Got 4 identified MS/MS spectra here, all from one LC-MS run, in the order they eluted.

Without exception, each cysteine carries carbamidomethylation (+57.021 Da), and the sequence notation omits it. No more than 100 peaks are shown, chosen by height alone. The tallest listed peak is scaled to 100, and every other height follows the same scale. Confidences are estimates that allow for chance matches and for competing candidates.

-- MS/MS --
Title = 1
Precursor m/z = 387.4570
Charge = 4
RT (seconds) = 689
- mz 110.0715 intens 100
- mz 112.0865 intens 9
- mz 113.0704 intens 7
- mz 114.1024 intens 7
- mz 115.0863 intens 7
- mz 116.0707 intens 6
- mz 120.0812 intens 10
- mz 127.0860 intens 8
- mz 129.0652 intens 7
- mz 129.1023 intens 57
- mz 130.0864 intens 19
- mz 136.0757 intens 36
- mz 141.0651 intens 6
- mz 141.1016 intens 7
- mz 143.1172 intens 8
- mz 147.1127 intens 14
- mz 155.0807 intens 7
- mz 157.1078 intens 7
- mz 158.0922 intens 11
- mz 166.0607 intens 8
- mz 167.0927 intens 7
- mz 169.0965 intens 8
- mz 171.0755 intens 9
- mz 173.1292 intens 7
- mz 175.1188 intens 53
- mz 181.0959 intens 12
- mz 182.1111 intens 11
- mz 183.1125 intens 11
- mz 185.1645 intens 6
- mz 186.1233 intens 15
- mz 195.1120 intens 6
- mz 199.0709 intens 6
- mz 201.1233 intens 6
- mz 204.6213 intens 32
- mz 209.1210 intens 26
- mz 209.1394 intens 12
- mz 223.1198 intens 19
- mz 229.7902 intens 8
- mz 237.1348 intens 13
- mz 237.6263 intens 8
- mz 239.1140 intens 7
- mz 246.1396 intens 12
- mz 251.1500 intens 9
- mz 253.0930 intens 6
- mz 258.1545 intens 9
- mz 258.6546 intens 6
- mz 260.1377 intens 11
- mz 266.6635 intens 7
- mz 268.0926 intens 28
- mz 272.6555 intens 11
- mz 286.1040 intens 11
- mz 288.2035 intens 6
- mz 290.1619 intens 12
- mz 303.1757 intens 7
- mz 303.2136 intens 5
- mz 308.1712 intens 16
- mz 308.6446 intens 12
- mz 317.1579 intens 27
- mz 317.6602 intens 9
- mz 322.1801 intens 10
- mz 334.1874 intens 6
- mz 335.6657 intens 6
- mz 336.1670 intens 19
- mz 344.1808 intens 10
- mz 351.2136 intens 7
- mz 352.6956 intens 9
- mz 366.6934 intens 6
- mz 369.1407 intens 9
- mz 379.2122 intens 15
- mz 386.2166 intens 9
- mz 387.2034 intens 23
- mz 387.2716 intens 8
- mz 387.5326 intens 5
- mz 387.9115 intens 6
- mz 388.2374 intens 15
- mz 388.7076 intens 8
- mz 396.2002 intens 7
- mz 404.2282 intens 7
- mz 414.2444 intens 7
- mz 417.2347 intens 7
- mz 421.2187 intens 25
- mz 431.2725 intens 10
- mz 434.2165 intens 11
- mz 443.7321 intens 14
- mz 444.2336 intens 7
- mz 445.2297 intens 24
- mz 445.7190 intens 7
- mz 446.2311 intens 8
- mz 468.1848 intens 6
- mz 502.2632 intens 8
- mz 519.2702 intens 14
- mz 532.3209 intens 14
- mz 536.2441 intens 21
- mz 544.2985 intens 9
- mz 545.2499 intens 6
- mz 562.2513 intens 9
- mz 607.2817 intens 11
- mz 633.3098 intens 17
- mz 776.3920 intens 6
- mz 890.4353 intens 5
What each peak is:
| m/z | ion |
|---|---|
| 110.0715 | imm H |
| 112.0865 | imm R-NH3 |
| 129.1023 | y1-H2O |
| 130.0864 | y1-NH3 |
| 147.1127 | y1 |
| 209.1394 | a2 |
| 223.1198 | b4 2+ |
| 237.1348 | b2 |
| 258.1545 | y4-NH3 2+ |
| 258.6546 | y4-NH3 2+ isotope |
| 266.6635 | y4 2+ |
| 272.6555 | b5 2+ |
| 290.1619 | b3-H2O |
| 303.2136 | y2 |
| 308.1712 | b3 |
| 322.1801 | y5-H2O 2+ |
| 386.2166 | int. TQR |
| 414.2444 | y3-NH3 |
| 417.2347 | a4 |
| 431.2725 | y3 |
| 443.7321 | b8 2+ |
| 444.2336 | b8 2+ isotope |
| 445.2297 | b4 |
| 445.7190 | y7 2+ |
| 446.2311 | b4 isotope |
| 502.2632 | y8 2+ |
| 532.3209 | y4 |
| 544.2985 | b5 |
| 776.3920 | y6 |
| 890.4353 | y7 |
Best match: HVAHVLNDETQRK (confidence 0.99)
Mods: none; Theoretical neutral mass: 1545.8012 Da; Protein: Pre-mRNA-splicing factor 18 (PRPF18, Q99633); Precursor neutral mass: 1545.799 Da

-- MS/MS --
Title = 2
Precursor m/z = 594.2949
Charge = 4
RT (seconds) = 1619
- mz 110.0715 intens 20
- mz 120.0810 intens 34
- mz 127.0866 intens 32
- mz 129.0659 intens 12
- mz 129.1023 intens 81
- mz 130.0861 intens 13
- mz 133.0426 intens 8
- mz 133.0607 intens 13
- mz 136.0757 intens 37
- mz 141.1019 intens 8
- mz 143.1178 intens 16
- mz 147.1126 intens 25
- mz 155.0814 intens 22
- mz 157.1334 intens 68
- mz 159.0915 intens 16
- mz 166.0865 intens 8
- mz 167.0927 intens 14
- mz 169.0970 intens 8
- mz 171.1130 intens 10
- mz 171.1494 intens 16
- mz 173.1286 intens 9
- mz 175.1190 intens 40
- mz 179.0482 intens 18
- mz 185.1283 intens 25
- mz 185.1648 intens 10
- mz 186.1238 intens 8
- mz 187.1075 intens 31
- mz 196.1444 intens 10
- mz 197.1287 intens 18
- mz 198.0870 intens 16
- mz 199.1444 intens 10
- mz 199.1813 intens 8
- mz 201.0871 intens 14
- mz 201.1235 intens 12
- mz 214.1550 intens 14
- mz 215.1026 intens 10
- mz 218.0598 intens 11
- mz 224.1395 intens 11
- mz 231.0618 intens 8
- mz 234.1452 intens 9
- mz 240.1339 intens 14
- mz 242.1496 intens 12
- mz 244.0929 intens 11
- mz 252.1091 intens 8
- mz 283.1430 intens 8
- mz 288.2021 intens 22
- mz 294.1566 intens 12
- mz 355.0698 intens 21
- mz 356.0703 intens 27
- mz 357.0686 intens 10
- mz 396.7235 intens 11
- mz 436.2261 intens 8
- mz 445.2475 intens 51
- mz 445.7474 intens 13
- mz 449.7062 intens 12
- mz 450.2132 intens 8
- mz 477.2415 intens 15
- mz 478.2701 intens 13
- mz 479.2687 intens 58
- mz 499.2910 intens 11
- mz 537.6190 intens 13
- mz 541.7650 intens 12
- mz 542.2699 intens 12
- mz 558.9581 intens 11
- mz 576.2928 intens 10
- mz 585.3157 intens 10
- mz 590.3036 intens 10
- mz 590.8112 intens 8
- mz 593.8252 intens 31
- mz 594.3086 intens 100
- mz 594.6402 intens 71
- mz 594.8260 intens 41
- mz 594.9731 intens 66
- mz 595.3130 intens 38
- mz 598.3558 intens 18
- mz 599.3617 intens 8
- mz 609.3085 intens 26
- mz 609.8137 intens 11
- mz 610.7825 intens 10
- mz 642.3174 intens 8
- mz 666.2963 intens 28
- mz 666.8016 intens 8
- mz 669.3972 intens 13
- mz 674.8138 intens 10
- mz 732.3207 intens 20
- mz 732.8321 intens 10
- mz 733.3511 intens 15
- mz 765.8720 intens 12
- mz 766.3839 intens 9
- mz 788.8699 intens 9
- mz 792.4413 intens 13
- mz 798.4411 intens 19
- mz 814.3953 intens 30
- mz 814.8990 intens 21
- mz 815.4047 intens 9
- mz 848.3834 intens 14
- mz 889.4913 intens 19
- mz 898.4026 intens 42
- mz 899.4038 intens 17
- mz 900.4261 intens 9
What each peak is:
| m/z | ion |
|---|---|
| 120.0810 | b2-H2O 2+ |
| 175.1190 | y1 |
| 240.1339 | b2-NH3 |
| 477.2415 | y4 |
| 499.2910 | b4 |
| 598.3558 | b5 |
| 599.3617 | b5 isotope |
| 610.7825 | y10 2+ |
| 666.2963 | y11-NH3 2+ |
| 666.8016 | y11-NH3 2+ isotope |
| 669.3972 | b6 |
| 674.8138 | y11 2+ |
| 732.3207 | y12 2+ |
| 788.8699 | y13 2+ |
| 798.4411 | b7 |
| 848.3834 | y7 |
Best match: KQELVAELDQDEKDQQNTSR (confidence 0.99)
Mods: none; Theoretical neutral mass: 2373.1408 Da; Protein: Mitogen-activated protein kinase kinase kinase 7 (MAP3K7, O43318); Precursor neutral mass: 2373.150 Da

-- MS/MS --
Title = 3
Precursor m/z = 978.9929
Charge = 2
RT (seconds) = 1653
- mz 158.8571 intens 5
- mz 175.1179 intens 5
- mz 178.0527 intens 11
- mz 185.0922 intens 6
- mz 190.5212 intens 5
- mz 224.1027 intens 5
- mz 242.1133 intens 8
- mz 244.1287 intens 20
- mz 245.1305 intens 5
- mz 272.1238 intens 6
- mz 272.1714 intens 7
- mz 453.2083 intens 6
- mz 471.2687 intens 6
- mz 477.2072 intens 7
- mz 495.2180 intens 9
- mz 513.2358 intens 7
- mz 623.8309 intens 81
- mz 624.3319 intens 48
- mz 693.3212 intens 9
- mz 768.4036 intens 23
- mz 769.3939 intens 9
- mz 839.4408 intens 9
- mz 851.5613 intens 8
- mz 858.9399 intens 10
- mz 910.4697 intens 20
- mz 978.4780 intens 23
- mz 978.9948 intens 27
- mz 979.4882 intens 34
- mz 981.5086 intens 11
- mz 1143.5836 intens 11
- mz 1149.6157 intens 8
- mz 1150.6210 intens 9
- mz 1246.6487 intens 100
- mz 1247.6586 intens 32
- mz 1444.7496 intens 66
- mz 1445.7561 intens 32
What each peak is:
| m/z | ion |
|---|---|
| 175.1179 | y1 |
| 185.0922 | int. PS |
| 224.1027 | b3-H2O |
| 242.1133 | b3 |
| 272.1238 | int. SPS |
| 272.1714 | y2 |
| 471.2687 | y4 |
| 495.2180 | b6-H2O |
| 513.2358 | b6 |
| 623.8309 | y13 2+ |
| 624.3319 | y13 2+ isotope |
| 693.3212 | b8-H2O |
| 768.4036 | y7 |
| 839.4408 | y8 |
| 910.4697 | y9 |
| 978.9948 | prec 2+ |
| 979.4882 | prec 2+ isotope |
| 981.5086 | y10 |
| 1149.6157 | y12 |
| 1150.6210 | y12 isotope |
| 1246.6487 | y13 |
| 1247.6586 | y13 isotope |
| 1444.7496 | y15 |
| 1445.7561 | y15 isotope |
Best match: GPSPSSPTPPAAAAPAEQAPR (confidence 0.99)
Mods: none; Theoretical neutral mass: 1955.9701 Da; Protein: Glucocorticoid-induced transcript 1 protein (GLCCI1, Q86VQ1); Precursor neutral mass: 1955.971 Da

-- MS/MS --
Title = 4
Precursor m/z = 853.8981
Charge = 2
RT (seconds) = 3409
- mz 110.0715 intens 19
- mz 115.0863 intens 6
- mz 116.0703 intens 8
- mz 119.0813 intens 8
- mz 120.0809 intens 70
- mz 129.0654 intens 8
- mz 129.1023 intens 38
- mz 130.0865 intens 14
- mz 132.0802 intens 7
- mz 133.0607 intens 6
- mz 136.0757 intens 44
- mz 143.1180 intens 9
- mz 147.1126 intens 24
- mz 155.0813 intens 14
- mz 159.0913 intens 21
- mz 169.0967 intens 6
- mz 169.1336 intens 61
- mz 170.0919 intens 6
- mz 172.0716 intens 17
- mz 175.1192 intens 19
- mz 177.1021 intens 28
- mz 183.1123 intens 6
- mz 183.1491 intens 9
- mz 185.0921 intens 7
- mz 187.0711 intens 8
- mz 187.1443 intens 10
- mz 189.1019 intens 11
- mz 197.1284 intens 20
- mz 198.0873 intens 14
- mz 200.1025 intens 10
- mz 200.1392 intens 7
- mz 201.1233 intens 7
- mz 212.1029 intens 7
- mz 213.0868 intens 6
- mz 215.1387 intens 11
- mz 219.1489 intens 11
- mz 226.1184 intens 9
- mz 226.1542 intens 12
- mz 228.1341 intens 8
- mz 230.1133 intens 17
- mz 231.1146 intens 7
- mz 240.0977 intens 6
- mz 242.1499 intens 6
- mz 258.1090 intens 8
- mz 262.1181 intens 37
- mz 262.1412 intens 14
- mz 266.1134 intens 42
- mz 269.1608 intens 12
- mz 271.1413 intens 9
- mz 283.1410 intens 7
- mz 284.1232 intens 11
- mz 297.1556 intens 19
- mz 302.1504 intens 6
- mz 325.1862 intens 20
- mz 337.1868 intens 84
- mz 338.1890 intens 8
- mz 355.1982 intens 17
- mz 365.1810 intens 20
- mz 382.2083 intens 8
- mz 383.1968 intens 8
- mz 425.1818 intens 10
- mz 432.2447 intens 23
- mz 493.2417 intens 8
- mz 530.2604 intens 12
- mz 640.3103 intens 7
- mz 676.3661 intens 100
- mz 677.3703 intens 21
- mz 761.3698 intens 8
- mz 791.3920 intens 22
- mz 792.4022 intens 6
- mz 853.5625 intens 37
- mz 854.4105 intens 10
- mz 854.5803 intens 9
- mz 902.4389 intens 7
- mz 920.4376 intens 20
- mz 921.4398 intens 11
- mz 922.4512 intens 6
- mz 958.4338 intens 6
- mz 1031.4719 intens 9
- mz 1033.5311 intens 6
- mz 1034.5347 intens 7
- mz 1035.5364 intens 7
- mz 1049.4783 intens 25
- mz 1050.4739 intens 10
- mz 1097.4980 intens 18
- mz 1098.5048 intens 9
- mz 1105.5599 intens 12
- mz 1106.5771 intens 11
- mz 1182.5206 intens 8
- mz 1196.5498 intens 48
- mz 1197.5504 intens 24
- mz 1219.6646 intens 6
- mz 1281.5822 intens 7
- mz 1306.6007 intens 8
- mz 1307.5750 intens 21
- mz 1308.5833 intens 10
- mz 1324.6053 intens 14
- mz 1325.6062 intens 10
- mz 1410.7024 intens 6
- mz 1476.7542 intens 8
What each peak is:
| m/z | ion |
|---|---|
| 120.0809 | imm F |
| 129.1023 | y1-H2O |
| 130.0865 | y1-NH3 |
| 147.1126 | y1 |
| 187.0711 | b2 |
| 262.1412 | y2 |
| 266.1134 | b3-H2O |
| 284.1232 | b3 |
| 302.1504 | int. PFG |
| 325.1862 | int. PVQ |
| 355.1982 | a4 |
| 365.1810 | b4-H2O |
| 382.2083 | int. GPVQ |
| 383.1968 | b4 |
| 432.2447 | y4 |
| 493.2417 | b5-H2O |
| 530.2604 | int. PFGLD |
| 640.3103 | b6-H2O |
| 676.3661 | y6 |
| 677.3703 | y6 isotope |
| 791.3920 | y7 |
| 792.4022 | y7 isotope |
| 920.4376 | y8 |
| 921.4398 | y8 isotope |
| 922.4512 | y8 2nd isotope |
| 1031.4719 | y9-H2O |
| 1049.4783 | y9 |
| 1050.4739 | y9 isotope |
| 1196.5498 | y10 |
| 1197.5504 | y10 isotope |
| 1306.6007 | y11-H2O |
| 1307.5750 | y11-NH3 |
| 1308.5833 | y11-NH3 isotope |
| 1324.6053 | y11 |
| 1325.6062 | y11 isotope |
Best match: EGPVQFEEDPFGLDK (confidence 0.99)
Mods: none; Theoretical neutral mass: 1705.7835 Da; Protein: SNW domain-containing protein 1 (SNW1, Q13573); Precursor neutral mass: 1705.782 Da

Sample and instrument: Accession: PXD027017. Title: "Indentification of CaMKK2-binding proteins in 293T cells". Taxonomy: Homo sapiens. The sample: strain: HEK293T; material: cells; genotype: Flag empty vector; treatment: pull-down control (Flag empty vector); extract: anti-Flag immunoprecipitate. The protease used was trypsin. The peptide ions were fragmented by HCD; the mass spectrometer was Q Exactive.